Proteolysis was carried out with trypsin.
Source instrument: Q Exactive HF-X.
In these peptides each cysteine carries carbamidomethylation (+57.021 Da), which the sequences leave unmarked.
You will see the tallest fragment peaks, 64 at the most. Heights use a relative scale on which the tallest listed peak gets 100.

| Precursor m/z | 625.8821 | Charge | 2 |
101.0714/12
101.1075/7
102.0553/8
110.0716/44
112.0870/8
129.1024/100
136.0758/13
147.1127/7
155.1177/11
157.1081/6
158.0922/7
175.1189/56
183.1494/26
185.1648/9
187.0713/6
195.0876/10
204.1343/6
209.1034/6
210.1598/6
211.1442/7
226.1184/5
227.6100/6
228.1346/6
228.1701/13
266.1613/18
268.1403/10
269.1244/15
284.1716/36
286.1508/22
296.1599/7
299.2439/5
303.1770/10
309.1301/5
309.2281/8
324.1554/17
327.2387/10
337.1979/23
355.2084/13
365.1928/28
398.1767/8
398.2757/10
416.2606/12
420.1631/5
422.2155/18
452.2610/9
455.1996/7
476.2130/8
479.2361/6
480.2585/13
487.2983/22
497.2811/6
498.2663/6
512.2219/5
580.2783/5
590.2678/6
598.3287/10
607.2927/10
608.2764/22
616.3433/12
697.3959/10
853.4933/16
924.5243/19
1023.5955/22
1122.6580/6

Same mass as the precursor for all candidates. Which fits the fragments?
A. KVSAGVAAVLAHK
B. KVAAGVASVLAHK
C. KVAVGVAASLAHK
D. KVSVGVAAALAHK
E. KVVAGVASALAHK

E

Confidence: 0.99
Fragment annotation: 129.10 is y1-18 | 110.07 is Imm-H | 284.17 is y2 | 337.20 is y3-18 | 1023.60 is y11 | 924.52 is y10 | 266.16 is y2-18 | 853.49 is y9 | 355.21 is y3 | 228.17 is b2 | 327.24 is b3 | 398.28 is b4 | 697.40 is y7 | 309.23 is b3-18 | 147.11 is y1 | 211.14 is b2-17 | 101.11 is a1 | 228.13 is VAG internal | 1122.66 is y12 | 210.16 is b2-18 | 299.24 is a3